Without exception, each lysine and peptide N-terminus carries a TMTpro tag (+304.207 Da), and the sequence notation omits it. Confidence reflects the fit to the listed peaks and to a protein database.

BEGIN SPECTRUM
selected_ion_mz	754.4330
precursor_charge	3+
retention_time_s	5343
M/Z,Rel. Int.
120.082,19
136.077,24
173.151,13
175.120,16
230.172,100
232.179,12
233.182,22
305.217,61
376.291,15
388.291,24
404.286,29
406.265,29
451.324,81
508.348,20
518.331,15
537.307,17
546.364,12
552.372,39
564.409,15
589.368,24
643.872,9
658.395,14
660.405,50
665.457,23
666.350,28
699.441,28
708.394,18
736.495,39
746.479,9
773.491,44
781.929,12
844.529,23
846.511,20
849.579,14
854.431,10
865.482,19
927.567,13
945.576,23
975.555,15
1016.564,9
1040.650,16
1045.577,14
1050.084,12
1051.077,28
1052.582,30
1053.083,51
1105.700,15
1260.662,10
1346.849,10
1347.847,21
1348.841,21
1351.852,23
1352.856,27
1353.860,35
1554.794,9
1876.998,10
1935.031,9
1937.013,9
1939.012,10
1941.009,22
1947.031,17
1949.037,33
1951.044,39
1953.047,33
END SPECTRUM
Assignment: TMESTKEFFTK
P(correct): 0.99
Lower-ranked matches: none found
Matched intensity: 26%
Bond coverage: 9 of 10
Taxon: Mus musculus
Neutral mass: 2260.277 Da
Residues whose order the peaks leave open: S4-T5
Annotation: Imm-F = 120.082; whole tag = 305.217; b1 = 406.265; y1 = 451.324; b2 = 537.307; y2 = 552.372; b6²⁺ = 643.872; b3 = 666.350; y3 = 699.441; b7²⁺ = 708.394; b8²⁺ = 781.929; y4 = 846.511; b5 = 854.431; y5 = 975.555

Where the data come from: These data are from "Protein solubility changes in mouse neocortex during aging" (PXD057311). Taxonomy: Mus musculus. Neocortex tissue fractions run on short gels, in-gel trypsin digestion, TMT 18-plex labelling, pooling, basic pH reverse phase fractionation, nano C18 LC-MS/MS (90 min gradient) in data-dependent HCD mode on an Orbitrap. Recorded for this sample: run type: fraction series; material: neocortex; fraction: basic pH fraction 20. Digested with trypsin. Instrument = Orbitrap Exploris 480; fragmentation = HCD.